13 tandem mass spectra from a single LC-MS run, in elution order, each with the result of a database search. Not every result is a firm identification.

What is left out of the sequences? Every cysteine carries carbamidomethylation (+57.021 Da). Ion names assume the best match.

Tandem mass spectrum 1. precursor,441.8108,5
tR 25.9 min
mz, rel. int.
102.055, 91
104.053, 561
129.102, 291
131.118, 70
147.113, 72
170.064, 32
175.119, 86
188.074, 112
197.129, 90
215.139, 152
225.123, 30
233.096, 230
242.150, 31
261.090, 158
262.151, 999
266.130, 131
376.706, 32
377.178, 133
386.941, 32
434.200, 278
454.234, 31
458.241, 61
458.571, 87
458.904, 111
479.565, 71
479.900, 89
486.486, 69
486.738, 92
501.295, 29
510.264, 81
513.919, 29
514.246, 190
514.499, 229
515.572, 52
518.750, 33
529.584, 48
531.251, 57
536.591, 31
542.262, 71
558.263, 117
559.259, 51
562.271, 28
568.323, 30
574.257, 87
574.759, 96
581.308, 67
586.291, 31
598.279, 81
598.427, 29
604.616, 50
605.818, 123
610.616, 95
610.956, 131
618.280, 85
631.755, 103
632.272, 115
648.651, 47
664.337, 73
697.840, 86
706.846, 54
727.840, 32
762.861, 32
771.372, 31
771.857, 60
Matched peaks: y1 (175.12), y2 (262.15), y3 (377.18), y4 (434.20), y5 (531.25), y5++ (266.13), y6 (618.28), y12++ (574.26), y16+++ (515.57), y18+++ (610.62), b2 (261.09), b16+++ (558.26), a2 (233.10), imm. E (102.06), imm. M (104.05), y12++ isotope (574.76), y18+++ isotope (610.96)
Peptide: MELERPGKDGGSRGDSPGDSR picked at isotope +2
Est. probability: 0.99
PTMs: none; Chemical formula: C86H143N31O35S; Share of listed intensity explained: 50%; Cleavages seen: 10 of 20

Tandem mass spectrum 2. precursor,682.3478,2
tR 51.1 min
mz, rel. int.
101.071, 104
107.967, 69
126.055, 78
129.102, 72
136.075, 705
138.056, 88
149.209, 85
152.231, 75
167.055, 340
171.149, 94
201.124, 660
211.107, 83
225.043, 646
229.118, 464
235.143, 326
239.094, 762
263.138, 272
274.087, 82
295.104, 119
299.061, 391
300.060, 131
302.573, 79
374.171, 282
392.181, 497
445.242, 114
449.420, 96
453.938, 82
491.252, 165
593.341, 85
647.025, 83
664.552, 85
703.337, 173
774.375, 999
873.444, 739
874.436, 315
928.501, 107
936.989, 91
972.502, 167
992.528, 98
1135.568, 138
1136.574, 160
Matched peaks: y6 (703.34), y7 (774.38), y8 (873.44), y9 (972.50), y10 (1135.57), b2 (229.12), b3 (392.18), b4 (491.25), y1-H2O (129.10), b2-H2O (211.11), b3-H2O (374.17), a2 (201.12), VY-CO internal (235.14), VY internal (263.14), imm. Q (101.07), imm. Y (136.08), y10 isotope (1136.57)
Peptide: EVYVVAENQQGK
Est. probability: 0.90
PTMs: none; Chemical formula: C59H94N16O21; Error: +2.3 ppm; Share of listed intensity explained: 59%; Cleavages seen: 5 of 11; From protein: Neural cell adhesion molecule 1 (Ncam1, P13595)

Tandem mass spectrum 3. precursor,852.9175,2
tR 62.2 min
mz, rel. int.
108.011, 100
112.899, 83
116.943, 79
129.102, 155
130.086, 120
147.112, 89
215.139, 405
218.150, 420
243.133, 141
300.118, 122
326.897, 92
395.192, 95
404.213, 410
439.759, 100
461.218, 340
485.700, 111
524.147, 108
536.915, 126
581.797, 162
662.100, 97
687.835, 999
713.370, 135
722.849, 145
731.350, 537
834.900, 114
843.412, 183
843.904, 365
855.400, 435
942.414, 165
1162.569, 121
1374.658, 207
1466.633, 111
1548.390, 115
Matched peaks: y1 (147.11), y2 (218.15), y4 (404.21), y11++ (581.80), y13 (1374.66), y13++ (687.84), y14++ (731.35), b2 (243.13), y1-H2O (129.10), y1-NH3 (130.09), a2 (215.14), parent-H2O++ (843.41), parent-NH3++ (843.90), SPD internal (300.12)
Peptide: ELSPDGTMNQVKGEAK picked at isotope +1
Est. probability: 0.90
PTMs: none; Chemical formula: C70H118N20O27S; Share of listed intensity explained: 62%; Cleavages seen: 6 of 15; From protein: Apolipoprotein D (Apod, P51910)

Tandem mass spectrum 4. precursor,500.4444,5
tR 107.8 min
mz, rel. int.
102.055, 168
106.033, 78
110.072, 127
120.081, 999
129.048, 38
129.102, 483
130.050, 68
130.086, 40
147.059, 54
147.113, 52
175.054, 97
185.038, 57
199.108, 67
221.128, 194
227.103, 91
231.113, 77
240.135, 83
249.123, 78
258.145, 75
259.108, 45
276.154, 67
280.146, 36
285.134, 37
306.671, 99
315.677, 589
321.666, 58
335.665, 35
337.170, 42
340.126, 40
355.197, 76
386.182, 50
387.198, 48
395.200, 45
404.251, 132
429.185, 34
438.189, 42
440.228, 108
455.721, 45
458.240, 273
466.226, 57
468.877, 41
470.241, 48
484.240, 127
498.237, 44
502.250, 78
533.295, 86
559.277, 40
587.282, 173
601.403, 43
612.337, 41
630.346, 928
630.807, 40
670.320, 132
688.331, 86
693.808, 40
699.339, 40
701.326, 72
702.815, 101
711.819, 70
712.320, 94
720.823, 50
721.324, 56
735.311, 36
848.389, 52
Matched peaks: no ion series assigned
Peptide: no reliable match

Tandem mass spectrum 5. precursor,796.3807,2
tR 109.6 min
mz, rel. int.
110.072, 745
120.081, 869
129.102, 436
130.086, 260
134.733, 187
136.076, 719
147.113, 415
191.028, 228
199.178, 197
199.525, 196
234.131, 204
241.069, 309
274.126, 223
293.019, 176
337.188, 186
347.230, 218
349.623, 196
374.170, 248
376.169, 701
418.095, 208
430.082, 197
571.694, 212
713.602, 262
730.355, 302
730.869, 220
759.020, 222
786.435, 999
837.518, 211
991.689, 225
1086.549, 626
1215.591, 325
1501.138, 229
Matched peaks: y1 (147.11), y3 (347.23), y7 (786.44), y11 (1086.55), y12 (1215.59), y14++ (730.36), b3 (376.17), y1-H2O (129.10), y1-NH3 (130.09), PFE internal (374.17), imm. F (120.08)
Peptide: MPFEGAGDPDQVSLK picked at isotope +1
Est. probability: 0.90
PTMs: none; Chemical formula: C69H107N17O24S; Share of listed intensity explained: 49%; Cleavages seen: 6 of 14; From protein: VIP peptides (Vip, P32648)

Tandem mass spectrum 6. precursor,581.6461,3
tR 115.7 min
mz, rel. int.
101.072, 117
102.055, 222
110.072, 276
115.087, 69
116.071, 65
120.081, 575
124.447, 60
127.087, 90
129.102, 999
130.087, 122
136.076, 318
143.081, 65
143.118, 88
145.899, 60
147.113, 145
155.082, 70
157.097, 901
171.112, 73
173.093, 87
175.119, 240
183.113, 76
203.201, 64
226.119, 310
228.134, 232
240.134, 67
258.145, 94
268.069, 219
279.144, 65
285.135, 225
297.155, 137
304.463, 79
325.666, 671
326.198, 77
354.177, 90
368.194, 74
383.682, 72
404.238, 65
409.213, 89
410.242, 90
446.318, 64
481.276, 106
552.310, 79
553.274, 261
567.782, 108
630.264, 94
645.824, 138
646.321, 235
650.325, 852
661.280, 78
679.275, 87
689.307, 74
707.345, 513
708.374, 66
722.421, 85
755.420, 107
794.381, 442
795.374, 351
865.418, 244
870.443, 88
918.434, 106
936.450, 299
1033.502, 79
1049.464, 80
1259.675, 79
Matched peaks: y1 (175.12), y5 (553.27), y6 (650.33), y6++ (325.67), y7 (707.35), y7++ (354.18), y8 (794.38), y9 (865.42), y10 (936.45), b2 (157.10), b3 (228.13), y10-H2O (918.43), a2 (129.10), AA-CO internal (115.09), GP-CO internal (127.09), AA internal (143.08), VA-CO internal (143.12), GP internal (155.08), VA internal (171.11), PQ internal (226.12), APQ internal (297.16), APQA internal (368.19), PQAL internal (410.24), PQALA internal (481.28), imm. Q (101.07), imm. F (120.08)
Peptide: GVAPQALAVAASGPGSSFR
Est. probability: 0.99
PTMs: none; Chemical formula: C76H123N23O24; Error: +3.1 ppm; Share of listed intensity explained: 63%; Cleavages seen: 9 of 18; From protein: Pregnancy zone protein (Pzp, Q61838)

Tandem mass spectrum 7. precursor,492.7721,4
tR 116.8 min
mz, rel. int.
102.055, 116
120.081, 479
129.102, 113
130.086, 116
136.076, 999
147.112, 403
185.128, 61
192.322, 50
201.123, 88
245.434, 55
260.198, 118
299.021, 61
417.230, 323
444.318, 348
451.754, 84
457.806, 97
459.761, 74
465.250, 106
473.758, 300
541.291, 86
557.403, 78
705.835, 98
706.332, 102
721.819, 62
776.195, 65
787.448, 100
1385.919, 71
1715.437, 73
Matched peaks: y1 (147.11), y2 (260.20), y4 (444.32), y5 (557.40), y7 (787.45), b8++ (473.76), b12++ (705.84), y1-H2O (129.10), y1-NH3 (130.09), b8-NH3++ (465.25), IA internal (185.13), IS internal (201.12), imm. E (102.06), imm. F (120.08), imm. Y (136.08), b12++ isotope (706.33)
Peptide: RKQGISEFYADDIALLK picked at isotope +1
Est. probability: 0.90
PTMs: none; Chemical formula: C89H143N23O27; Share of listed intensity explained: 77%; Cleavages seen: 6 of 16

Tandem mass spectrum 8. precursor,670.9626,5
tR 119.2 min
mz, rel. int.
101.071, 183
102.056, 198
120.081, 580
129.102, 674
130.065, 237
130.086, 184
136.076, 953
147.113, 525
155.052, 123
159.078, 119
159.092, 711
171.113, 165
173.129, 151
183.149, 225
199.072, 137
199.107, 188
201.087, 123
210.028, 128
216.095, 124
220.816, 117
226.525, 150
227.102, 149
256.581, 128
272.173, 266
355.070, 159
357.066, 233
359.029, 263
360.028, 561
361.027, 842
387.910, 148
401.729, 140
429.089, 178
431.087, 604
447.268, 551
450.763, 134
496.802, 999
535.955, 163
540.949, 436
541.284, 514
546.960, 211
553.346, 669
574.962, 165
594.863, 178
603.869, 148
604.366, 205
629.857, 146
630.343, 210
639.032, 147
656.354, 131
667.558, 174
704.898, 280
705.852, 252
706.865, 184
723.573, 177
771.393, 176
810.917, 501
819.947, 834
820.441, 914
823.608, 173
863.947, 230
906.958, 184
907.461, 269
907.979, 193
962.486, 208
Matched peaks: y1 (147.11), y14+++ (546.96), b8++ (447.27), b9++ (496.80), b10++ (553.35), b11++ (603.87), b13++ (704.90), y1-H2O (129.10), y1-NH3 (130.09), y17-NH3++ (962.49), b11-H2O++ (594.86), imm. Q (101.07), imm. E (102.06), b11++ isotope (604.37)
Peptide: RRPTPATLVLTSDQSSPEIDEDRIPNSLLK picked at isotope +2
Est. probability: 0.70
Alternatives: RRPTPATLVLTSDQSSPEIDEDRIPN(+0.98)SLLK picked at isotope +1 (0.20)
From protein: Protein phosphatase 1 regulatory subunit 1A (Ppp1r1a, Q9ERT9)

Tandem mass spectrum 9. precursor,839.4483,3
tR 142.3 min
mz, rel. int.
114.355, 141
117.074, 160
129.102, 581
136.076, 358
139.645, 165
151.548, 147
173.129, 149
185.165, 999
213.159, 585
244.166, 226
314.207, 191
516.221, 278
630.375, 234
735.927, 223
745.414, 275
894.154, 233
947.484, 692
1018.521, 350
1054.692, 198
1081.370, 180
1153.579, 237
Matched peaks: y5 (630.38), y6 (745.41), y8 (947.48), y9 (1018.52), b2 (213.16), b3 (314.21), y1-H2O (129.10), a2 (185.17)
Peptide: VLTAEEKKELENLAAMDLELQK picked at isotope +1
Est. probability: 0.80
Alternatives: VLTAEEKKELEN(+0.98)LAAMDLELQK (0.10)
From protein: Secretogranin-1 (Chgb, P16014)

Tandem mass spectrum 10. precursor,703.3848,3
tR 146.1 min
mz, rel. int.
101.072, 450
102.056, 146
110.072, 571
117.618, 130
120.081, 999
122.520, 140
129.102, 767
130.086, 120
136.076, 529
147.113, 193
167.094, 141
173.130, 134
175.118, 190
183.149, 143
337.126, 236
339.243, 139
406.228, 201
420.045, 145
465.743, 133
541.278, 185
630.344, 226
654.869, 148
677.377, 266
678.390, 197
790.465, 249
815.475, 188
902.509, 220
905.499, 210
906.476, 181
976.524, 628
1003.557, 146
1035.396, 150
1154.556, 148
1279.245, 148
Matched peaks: y1 (147.11), y4 (406.23), y7 (677.38), y8 (790.47), y9 (905.50), y10 (976.52), b7 (815.48), b8 (902.51), b9 (1003.56), y1-H2O (129.10), y1-NH3 (130.09), imm. Q (101.07), imm. E (102.06), imm. F (120.08)
Peptide: LGIREVFSTQADLSAITGTK picked at isotope +1
Est. probability: 0.90
PTMs: none; Chemical formula: C92H155N25O31; Share of listed intensity explained: 54%; Cleavages seen: 9 of 19

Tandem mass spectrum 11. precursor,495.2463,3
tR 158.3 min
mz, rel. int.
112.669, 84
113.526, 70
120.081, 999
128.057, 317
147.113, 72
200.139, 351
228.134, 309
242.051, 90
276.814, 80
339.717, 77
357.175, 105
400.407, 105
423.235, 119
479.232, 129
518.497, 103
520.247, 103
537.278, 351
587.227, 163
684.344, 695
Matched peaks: y3 (423.24), y4 (537.28), y5 (684.34), b2 (228.13), b3 (357.18), b5 (587.23), y4-NH3 (520.25), a2 (200.14), imm. F (120.08)
Peptide: NLEDDIVFNTFR picked at isotope +1
Est. probability: 0.99
PTMs: none; Chemical formula: C66H99N17O22; Share of listed intensity explained: 74%; Cleavages seen: 6 of 11; From protein: Pro-MCH (Pmch, P56942)

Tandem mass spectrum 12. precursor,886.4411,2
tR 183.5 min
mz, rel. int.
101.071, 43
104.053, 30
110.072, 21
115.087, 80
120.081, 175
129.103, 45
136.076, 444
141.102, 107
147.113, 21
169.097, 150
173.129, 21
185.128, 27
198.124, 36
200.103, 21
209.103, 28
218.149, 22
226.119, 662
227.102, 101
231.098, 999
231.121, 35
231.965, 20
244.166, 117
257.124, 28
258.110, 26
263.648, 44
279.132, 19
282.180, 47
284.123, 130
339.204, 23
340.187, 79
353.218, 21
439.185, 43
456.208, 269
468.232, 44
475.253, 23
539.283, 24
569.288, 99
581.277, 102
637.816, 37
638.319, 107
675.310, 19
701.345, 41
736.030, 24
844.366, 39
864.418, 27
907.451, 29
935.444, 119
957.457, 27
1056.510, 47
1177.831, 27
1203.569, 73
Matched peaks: y2 (231.10), y4 (456.21), y5 (569.29), b2 (200.10), b3 (257.12), b8 (844.37), b9 (957.46), b10 (1056.51), y4-NH3 (439.19), LPQ internal (339.20), DIVF internal (475.25), imm. Q (101.07), imm. F (120.08)
Peptide: AQGLTEEDIVFLPQPD
Est. probability: 0.99
PTMs: none; Chemical formula: C79H122N18O28; Error: +0.0 ppm; Share of listed intensity explained: 38%; Cleavages seen: 8 of 15; From protein: Prostaglandin-H2 D-isomerase (Ptgds, O09114)

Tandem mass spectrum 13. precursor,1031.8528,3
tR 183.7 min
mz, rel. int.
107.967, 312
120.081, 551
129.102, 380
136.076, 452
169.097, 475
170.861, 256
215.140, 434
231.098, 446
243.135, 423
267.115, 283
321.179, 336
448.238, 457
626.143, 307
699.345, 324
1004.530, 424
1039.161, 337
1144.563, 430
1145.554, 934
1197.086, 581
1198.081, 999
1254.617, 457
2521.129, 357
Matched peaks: y4 (448.24), y10 (1004.53), y22++ (1197.09), b2 (243.14), b6 (699.35), y1-H2O (129.10), a2 (215.14), imm. F (120.08)
Peptide: LEEDVLPEMGIKEVFTEQADLSGITEAK picked at isotope +2
Est. probability: 0.60

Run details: The sample was taken from Mus musculus. 5 µL CSF denatured in urea/thiourea, reduced with DTT, alkylated with IAA, digested with LysC and trypsin, desalted on C18 StageTips; label-free 270 min nanoLC on 50 cm PepMap C18, Q Exactive top-10 DDA, two technical replicates. Conditions of this sample: material: cerebrospinal fluid; time: adult. Proteins were cut into peptides with trypsin. How were the spectra acquired? On Q Exactive, using HCD.